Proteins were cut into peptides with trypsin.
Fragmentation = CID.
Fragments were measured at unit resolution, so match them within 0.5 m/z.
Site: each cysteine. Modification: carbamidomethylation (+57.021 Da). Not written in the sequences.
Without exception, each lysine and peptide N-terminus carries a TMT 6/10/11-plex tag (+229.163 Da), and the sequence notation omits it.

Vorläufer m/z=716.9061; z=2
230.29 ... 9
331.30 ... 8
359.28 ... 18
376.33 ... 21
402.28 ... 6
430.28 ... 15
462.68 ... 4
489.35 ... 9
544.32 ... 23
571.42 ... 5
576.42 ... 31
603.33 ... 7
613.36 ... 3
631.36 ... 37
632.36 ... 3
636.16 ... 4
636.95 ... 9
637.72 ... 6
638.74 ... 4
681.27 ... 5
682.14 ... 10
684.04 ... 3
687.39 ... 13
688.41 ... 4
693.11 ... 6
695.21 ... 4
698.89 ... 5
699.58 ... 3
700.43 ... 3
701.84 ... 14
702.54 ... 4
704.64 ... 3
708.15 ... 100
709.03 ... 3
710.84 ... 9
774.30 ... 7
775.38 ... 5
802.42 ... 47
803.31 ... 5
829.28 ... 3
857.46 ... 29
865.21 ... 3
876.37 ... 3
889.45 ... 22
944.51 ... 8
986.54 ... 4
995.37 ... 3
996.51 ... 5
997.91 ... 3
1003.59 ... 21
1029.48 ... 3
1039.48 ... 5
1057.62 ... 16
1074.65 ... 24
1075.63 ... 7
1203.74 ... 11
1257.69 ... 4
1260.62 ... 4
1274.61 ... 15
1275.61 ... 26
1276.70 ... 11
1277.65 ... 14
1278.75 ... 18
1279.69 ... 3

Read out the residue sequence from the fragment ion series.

The precursor ion (m/z 716.9061, charge 2+) has a neutral mass of 1431.798 Da.

y ladder, starting at 19.018 for water plus a proton, read from the C-terminus:
y1 376.33: +357.31 = K(+229.16)
y2 489.35: +113.02 = L/I
y3 576.42: +87.07 = S
y5 802.42: +226.00 = possibly E + P, or L/I + L/I
y6 889.45: +87.03 = S
y7 1003.59: +114.14 = N
y8 1074.65: +71.06 = A
Spacing between the final y ion and MH+: 358.15 = E with the terminal +229.16

b series from the N-terminal end, starting value H+ (1.007):
b1 359.28: +358.27 = E with the terminal +229.16
b2 430.28: +71.00 = A
b3 544.32: +114.04 = N
b4 631.36: +87.04 = S
b6 857.46: +226.10 = possibly E + P, or L/I + L/I
b7 944.51: +87.05 = S
b8 1057.62: +113.11 = L/I
Step from the last b ion to MH+ less water: 357.17 = K(+229.16)

Result: EANS[gap 226.10]SLK, incomplete where a mass is shown. I and L are not distinguished.

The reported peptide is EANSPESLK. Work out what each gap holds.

PE accounts for the 226.10 gap (calc. 226.095).
Calculated mass 1431.798 Da; observed 1431.798 Da.

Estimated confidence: 0.99
Annotated peaks:
- 331.30: a1
- 359.28: b1
- 376.33: y1
- 402.28: a2
- 430.28: b2
- 489.35: y2
- 544.32: b3
- 576.42: y3
- 603.33: a4
- 613.36: b4-H2O
- 631.36: b4
- 632.36: b4 isotope
- 687.39: y4-H2O
- 700.43: a5
- 708.15: p-H2O 2+
- 802.42: y5
- 803.31: y5 isotope
- 857.46: b6
- 889.45: y6
- 944.51: b7
- 986.54: y7-NH3
- 1003.59: y7
- 1039.48: b8-H2O
- 1057.62: b8
- 1074.65: y8
- 1075.63: y8 isotope